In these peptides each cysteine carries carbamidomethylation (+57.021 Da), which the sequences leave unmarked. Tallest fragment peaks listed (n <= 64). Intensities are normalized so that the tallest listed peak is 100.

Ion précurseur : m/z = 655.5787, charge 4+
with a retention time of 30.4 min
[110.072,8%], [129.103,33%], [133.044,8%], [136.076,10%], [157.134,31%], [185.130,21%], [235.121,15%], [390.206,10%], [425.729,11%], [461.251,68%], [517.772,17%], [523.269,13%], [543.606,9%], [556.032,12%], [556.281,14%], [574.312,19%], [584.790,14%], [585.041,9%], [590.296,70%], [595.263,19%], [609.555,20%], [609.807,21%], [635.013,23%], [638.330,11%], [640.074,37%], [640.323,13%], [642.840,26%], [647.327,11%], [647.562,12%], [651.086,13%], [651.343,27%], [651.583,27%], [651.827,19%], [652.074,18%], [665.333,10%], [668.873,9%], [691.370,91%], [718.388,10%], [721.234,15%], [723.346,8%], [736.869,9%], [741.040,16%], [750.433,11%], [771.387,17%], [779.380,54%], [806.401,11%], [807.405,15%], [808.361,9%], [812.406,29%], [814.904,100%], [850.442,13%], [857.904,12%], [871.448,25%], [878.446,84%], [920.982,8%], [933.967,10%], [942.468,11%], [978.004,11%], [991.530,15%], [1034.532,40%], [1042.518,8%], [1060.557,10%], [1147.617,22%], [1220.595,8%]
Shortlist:
  ALVDHENVISCPHLGASTKEAQSR - confident, 99%
PTMs: only the fixed ones
Elemental formula: C109H179N35O38S
Theoretical neutral mass: 2618.2871 Da
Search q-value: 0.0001
Protein's organism: Homo sapiens
Measured neutral mass: 2618.286 Da
Interpreted peaks: 110.07 [imm H], 133.04 [imm C(cam)], 157.13 [a2], 185.13 [b2], 235.12 [internal-PH], 461.25 [y4], 517.77 [y10++], 543.61 [y15+++], 574.31 [y11++], 584.79 [y21++++], 585.04 [y21++++ iso1], 590.30 [y5], 609.56 [y22++++], 609.81 [y22++++ iso1], 642.84 [y12++], 647.33 [b6-H2O], 651.09 [precursor-H2O++++], 665.33 [b6], 691.37 [y13++], 718.39 [y6], 741.04 [y20+++], 771.39 [y14++], 779.38 [b7], 812.41 [y22+++], 814.90 [y15++], 871.45 [y16++], 878.45 [b8], 920.98 [y17++], 942.47 [b18-H2O++], 978.00 [y18++], 991.53 [b9], 1034.53 [y10], 1042.52 [y19++], 1060.56 [b10-H2O], 1147.62 [y11], 1220.60 [b11-H2O]

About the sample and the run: Sample origin: Homo sapiens. Recorded for this sample: strain: HAP1; material: cells; genotype: ADO knockout, transfected with JUNB-FLAG plasmid; health: chronic myelogenous leukemia derived cell line; treatment: non-targeting control siRNA; dose: 25 nM siRNA; medium: IMDM; extract: JUNB-FLAG immunoprecipitation (Flag-Trap), Arg-C digest. Precursors were fragmented using HCD; instrument: Orbitrap Eclipse.